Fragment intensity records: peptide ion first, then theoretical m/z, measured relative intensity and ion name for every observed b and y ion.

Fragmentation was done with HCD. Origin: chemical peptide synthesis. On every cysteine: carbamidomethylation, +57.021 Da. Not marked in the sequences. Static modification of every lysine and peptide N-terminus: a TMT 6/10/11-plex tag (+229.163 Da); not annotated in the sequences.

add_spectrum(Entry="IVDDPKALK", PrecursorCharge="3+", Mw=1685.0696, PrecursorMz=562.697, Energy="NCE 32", ms2=[(343.254, 3, "b1"), (376.276, 2, "y1"), (442.323, 1, "b2"), (507.857, 100, "y5++"), (557.350, 6, "b3"), (560.397, 1, "y3"), (565.371, 7, "y6++"), (672.377, 32, "b4")])

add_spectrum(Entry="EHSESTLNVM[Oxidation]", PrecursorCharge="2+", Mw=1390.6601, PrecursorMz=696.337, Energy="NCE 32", ms2=[(166.053, 65, "y1"), (265.122, 53, "y2"), (359.213, 9, "b1"), (379.165, 11, "y3"), (400.193, 22, "b5++"), (450.717, 45, "b6++"), (492.249, 2, "y4"), (496.272, 20, "b2"), (507.259, 22, "b7++"), (564.280, 100, "b8++"), (583.304, 16, "b3"), (613.814, 34, "b9++"), (712.346, 39, "b4"), (799.378, 28, "b5"), (900.426, 49, "b6"), (1013.510, 42, "b7"), (1127.553, 78, "b8"), (1226.621, 14, "b9")])

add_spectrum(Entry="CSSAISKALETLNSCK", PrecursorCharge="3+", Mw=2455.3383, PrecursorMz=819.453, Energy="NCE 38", ms2=[(376.276, 100, "y1"), (390.201, 58, "b1"), (477.233, 16, "b2"), (536.306, 24, "y2"), (564.265, 26, "b3"), (596.842, 55, "b7++"), (623.338, 45, "y3"), (632.360, 79, "b8++"), (635.302, 38, "b4"), (688.902, 56, "b9++"), (737.381, 55, "y4"), (748.386, 37, "b5"), (753.424, 76, "b10++"), (803.947, 33, "b11++"), (811.471, 8, "y10++"), (835.418, 17, "b6"), (850.465, 31, "y5"), (854.987, 33, "y11++"), (860.489, 23, "b12++"), (911.529, 16, "y12++"), (917.511, 23, "b13++"), (947.048, 7, "y13++"), (951.513, 34, "y6"), (1034.080, 16, "y15++"), (1080.556, 29, "y7"), (1193.640, 15, "y8"), (1264.677, 21, "y9")])

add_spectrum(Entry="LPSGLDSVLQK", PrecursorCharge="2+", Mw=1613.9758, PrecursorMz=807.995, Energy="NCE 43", ms2=[(343.254, 100, "b1"), (376.276, 63, "y1"), (440.307, 6, "b2"), (504.334, 40, "y2"), (527.339, 10, "b3"), (584.361, 15, "b4"), (617.418, 37, "y3"), (697.445, 5, "b5"), (716.487, 7, "y4"), (803.519, 14, "y5"), (812.472, 29, "b6"), (899.504, 16, "b7"), (918.546, 5, "y6"), (998.572, 5, "b8"), (1031.630, 1, "y7"), (1088.651, 2, "y8"), (1111.656, 1, "b9"), (1175.683, 2, "y9"), (1272.736, 5, "y10")])

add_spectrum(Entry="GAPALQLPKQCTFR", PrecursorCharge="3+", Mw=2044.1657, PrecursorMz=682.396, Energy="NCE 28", ms2=[(120.081, 3, "Imm-F"), (175.119, 56, "y1"), (287.192, 20, "b1"), (322.187, 10, "y2"), (358.229, 89, "b2"), (423.235, 6, "y3"), (455.282, 2, "b3"), (526.319, 87, "b4"), (583.321, 100, "y7++"), (639.403, 66, "b5"), (639.863, 38, "y8++"), (667.932, 29, "b9++"), (703.892, 19, "y9++"), (711.324, 11, "y5"), (731.961, 19, "b10++"), (760.434, 9, "y10++"), (767.461, 68, "b6"), (795.953, 4, "y11++"), (844.479, 74, "y12++"), (862.500, 11, "b12++"), (879.998, 11, "y13++"), (880.545, 26, "b7"), (936.034, 27, "b13++"), (1068.582, 3, "y6"), (1165.635, 40, "y7"), (1278.719, 7, "y8")])

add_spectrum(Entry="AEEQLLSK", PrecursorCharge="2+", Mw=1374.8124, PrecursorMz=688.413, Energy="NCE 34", ms2=[(301.207, 54, "b1"), (376.276, 68, "y1"), (430.250, 75, "b2"), (463.308, 96, "y2"), (559.292, 69, "b3"), (576.392, 79, "y3"), (687.351, 93, "b4"), (689.476, 58, "y4"), (800.435, 100, "b5"), (817.534, 46, "y5"), (913.519, 84, "b6"), (946.577, 40, "y6"), (1000.551, 38, "b7"), (1075.620, 47, "y7")])

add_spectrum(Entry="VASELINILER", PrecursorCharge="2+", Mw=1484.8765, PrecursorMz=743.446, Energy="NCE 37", ms2=[(175.119, 100, "y1"), (304.162, 9, "y2"), (329.239, 79, "b1"), (400.276, 35, "b2"), (417.246, 10, "y3"), (487.308, 15, "b3"), (530.330, 8, "y4"), (616.350, 59, "b4"), (644.373, 13, "y5"), (729.434, 94, "b5"), (757.457, 13, "y6"), (842.518, 46, "b6"), (870.541, 26, "y7"), (956.561, 75, "b7"), (999.583, 11, "y8"), (1069.646, 23, "b8"), (1086.615, 33, "y9"), (1157.652, 85, "y10"), (1182.729, 8, "b9"), (1311.772, 16, "b10")])

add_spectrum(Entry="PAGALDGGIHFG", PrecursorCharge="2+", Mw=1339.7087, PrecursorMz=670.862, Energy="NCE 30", ms2=[(223.108, 5, "y2"), (360.167, 42, "y3"), (398.260, 3, "b2"), (455.282, 1, "b3"), (473.251, 2, "y4"), (526.319, 6, "b4"), (530.272, 1, "y5"), (559.811, 98, "b10++"), (587.294, 15, "y6"), (633.346, 19, "b11++"), (639.403, 8, "b5"), (754.430, 33, "b6"), (811.451, 4, "b7"), (868.473, 54, "b8"), (981.557, 100, "b9"), (1118.616, 2, "b10")])

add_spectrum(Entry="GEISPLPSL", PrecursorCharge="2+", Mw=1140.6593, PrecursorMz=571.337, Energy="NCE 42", ms2=[(132.102, 5, "y1"), (219.134, 30, "y2"), (287.192, 6, "b1"), (316.187, 56, "y3"), (416.234, 73, "b2"), (529.318, 42, "b3"), (616.350, 100, "b4"), (713.403, 17, "b5"), (826.487, 21, "b6")])

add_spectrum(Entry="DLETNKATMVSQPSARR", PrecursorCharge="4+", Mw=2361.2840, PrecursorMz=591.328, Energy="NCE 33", ms2=[(175.119, 27, "y1"), (201.632, 2, "y3++"), (293.675, 38, "y5++"), (345.197, 9, "b1"), (357.704, 5, "y6++"), (401.220, 12, "y7++"), (402.257, 4, "y3"), (450.754, 3, "y8++"), (458.281, 4, "b2"), (489.289, 7, "y4"), (516.274, 2, "y9++"), (520.966, 4, "y12+++"), (558.981, 2, "y13+++"), (566.798, 3, "y10++"), (580.340, 44, "b6++"), (586.342, 62, "y5"), (587.324, 100, "b3"), (592.663, 10, "y14+++"), (602.317, 6, "y11++"), (615.858, 24, "b7++"), (635.677, 4, "y15+++"), (666.382, 48, "b8++"), (673.372, 21, "y16+++"), (688.371, 5, "b4"), (714.401, 4, "y6"), (730.065, 34, "b16+++"), (731.902, 61, "b9++"), (780.946, 2, "y12++"), (781.437, 25, "b10++"), (801.433, 13, "y7"), (802.414, 7, "b5"), (824.953, 26, "b11++"), (888.491, 2, "y14++"), (888.982, 16, "b12++"), (900.501, 2, "y8")])

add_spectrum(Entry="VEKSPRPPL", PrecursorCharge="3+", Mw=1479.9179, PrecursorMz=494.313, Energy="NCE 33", ms2=[(229.155, 31, "y2"), (326.207, 100, "y3"), (329.239, 9, "b1"), (408.273, 15, "b3++"), (451.789, 46, "b4++"), (458.281, 9, "b2"), (500.316, 10, "b5++"), (512.329, 18, "y7++"), (576.851, 22, "y8++"), (578.366, 41, "b6++"), (579.361, 16, "y5"), (626.893, 18, "b7++"), (666.393, 6, "y6"), (999.624, 3, "b5")])

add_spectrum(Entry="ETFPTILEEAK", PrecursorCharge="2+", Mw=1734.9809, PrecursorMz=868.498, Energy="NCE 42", ms2=[(359.213, 87, "b1"), (376.276, 39, "y1"), (447.313, 42, "y2"), (460.260, 100, "b2"), (576.355, 32, "y3"), (607.329, 66, "b3"), (704.382, 10, "b4"), (705.398, 28, "y4"), (805.429, 40, "b5"), (818.482, 37, "y5"), (918.513, 21, "b6"), (931.566, 11, "y6"), (1031.597, 8, "b7"), (1032.614, 13, "y7"), (1129.667, 36, "y8"), (1160.640, 7, "b8"), (1276.735, 4, "y9"), (1289.683, 7, "b9"), (1377.783, 5, "y10")])